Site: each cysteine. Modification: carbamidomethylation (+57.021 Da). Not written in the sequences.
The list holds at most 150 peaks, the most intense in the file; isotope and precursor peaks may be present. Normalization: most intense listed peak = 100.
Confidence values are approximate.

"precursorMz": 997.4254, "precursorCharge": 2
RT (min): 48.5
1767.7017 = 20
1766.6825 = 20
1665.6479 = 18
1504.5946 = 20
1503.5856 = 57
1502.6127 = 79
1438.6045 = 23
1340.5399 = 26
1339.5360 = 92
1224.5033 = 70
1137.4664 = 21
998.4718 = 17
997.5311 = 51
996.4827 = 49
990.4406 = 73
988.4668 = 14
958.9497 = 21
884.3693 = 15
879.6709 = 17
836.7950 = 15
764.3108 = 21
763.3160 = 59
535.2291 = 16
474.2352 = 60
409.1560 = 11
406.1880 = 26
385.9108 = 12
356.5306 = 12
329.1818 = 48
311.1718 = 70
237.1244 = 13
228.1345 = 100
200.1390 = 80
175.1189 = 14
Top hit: NITYYDSM(ox)GGINNEACR, 0.99
Modifications: oxidation on M8; Chemical formula: C81H124N24O31S2; Theoretical neutral mass: 1992.8306 Da; Error: +2.8 ppm; Explained intensity: 69%; Cleavages seen: 11 of 16; From protein: Sentrin-specific protease 1 (SENP1, Q9P0U3); Residues: 545-561; Precursor neutral mass: 1992.836 Da; Order not shown by the fragments: N1-I2, G9-I11, A15-C16
Matched peaks:
* 175.1189 = y1
* 200.1390 = a2
* 228.1345 = b2
* 311.1718 = b3-H2O
* 329.1818 = b3
* 406.1880 = y3
* 474.2352 = b4-H2O
* 535.2291 = y4
* 763.3160 = y6
* 990.4406 = y9
* 1137.4664 = y10
* 1224.5033 = y11
* 1339.5360 = y12
* 1340.5399 = y12 isotope
* 1438.6045 = y13-CH4SO
* 1502.6127 = y13
* 1665.6479 = y14

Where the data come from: In terms of species, the sample is from Homo sapiens. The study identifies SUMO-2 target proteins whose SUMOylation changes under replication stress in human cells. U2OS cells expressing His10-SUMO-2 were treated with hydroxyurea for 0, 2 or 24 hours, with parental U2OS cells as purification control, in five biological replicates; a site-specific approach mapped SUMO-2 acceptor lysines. Experimental condition: strain: U2OS; extract: His10-SUMO-2 conjugate purification (denaturing). The proteins underwent trypsin digestion. Fragmentation method: HCD.